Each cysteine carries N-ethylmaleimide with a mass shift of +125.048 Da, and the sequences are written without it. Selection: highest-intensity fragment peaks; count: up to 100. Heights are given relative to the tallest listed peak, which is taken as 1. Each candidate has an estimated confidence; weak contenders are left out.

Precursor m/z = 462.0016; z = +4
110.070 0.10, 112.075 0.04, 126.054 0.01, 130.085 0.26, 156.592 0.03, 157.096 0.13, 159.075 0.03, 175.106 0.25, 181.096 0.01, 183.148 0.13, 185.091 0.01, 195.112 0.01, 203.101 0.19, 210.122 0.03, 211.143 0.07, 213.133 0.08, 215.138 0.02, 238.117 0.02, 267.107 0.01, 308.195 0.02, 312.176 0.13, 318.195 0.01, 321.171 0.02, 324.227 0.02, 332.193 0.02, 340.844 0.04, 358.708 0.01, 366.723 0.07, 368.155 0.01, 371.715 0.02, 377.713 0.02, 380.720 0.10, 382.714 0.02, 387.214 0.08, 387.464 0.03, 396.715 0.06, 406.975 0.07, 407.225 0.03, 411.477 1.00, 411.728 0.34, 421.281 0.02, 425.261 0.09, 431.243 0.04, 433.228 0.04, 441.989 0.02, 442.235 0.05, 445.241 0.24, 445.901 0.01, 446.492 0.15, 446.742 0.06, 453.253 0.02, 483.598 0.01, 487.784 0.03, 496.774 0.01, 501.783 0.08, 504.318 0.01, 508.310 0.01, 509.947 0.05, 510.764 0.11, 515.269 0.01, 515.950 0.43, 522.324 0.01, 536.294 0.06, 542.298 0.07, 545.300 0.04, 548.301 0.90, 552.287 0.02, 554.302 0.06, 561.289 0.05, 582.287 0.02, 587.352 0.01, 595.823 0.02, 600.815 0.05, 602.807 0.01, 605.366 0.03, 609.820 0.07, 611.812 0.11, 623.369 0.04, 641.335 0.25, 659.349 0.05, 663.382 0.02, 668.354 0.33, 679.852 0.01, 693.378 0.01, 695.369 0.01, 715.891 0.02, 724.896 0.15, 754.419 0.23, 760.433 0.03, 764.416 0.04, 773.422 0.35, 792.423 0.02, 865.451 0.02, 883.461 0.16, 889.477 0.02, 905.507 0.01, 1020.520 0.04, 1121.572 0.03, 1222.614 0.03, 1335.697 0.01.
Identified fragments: {"312.176": "y2", "156.592": "y2++", "425.261": "y3", "213.133": "y3++", "554.302": "y4", "641.335": "y5", "321.171": "y5++", "754.419": "y6", "377.713": "y6++", "883.461": "y7", "442.235": "y7++", "1020.520": "y8", "510.764": "y8++", "340.844": "y8+++", "1121.572": "y9", "561.289": "y9++", "1222.614": "y10", "611.812": "y10++", "1335.697": "y11", "668.354": "y11++", "445.901": "y11+++", "724.896": "y12++", "483.598": "y12+++", "773.422": "y13++", "515.950": "y13+++", "387.214": "y13++++", "548.301": "y14+++", "411.477": "y14++++", "203.101": "b2", "623.369": "b6", "536.294": "y4-H2O", "865.451": "y7-H2O", "433.228": "y7-H2O++", "552.287": "y9-H2O++", "602.807": "y10-H2O++", "659.349": "y11-H2O++", "715.891": "y12-H2O++", "764.416": "y13-H2O++", "185.091": "b2-H2O", "605.366": "b6-H2O", "175.106": "a2", "183.148": "int. PI-CO", "195.112": "int. PP", "211.143": "int. PI", "215.138": "int. LT", "267.107": "int. HE", "308.195": "int. PPI", "324.227": "int. PIL", "368.155": "int. THE", "421.281": "int. PPIL", "522.324": "int. PPILT", "663.382": "int. PILTTH", "110.070": "imm H", "387.464": "y13++++ 13C", "411.728": "y14++++ 13C"}
Proposed sequence: TTPPILTTHELSEIHR
Confidence in the match: confident, 99%
Elemental formula: C81H133N23O26; Monoisotopic mass: 1843.9792 Da; Precursor mass error: -1.0 ppm; Bonds covered: 13 of 15; Observed mass: 1843.977 Da; Residues the ladder does not order: H15-R16

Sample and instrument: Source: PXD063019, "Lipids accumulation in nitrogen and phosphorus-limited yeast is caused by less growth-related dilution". Organisms in this study: Yarrowia lipolytica and Rhodotorula toruloides. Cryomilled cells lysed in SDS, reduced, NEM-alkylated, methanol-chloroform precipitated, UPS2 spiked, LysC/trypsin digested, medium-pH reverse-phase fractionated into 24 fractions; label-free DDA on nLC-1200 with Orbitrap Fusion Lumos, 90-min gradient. The sample: strain: IFO0880; material: cells; method: label-free data-dependent acquisition, Orbitrap Fusion Lumos. Proteins were cut into peptides with trypsin. Fragmentation was done with HCD.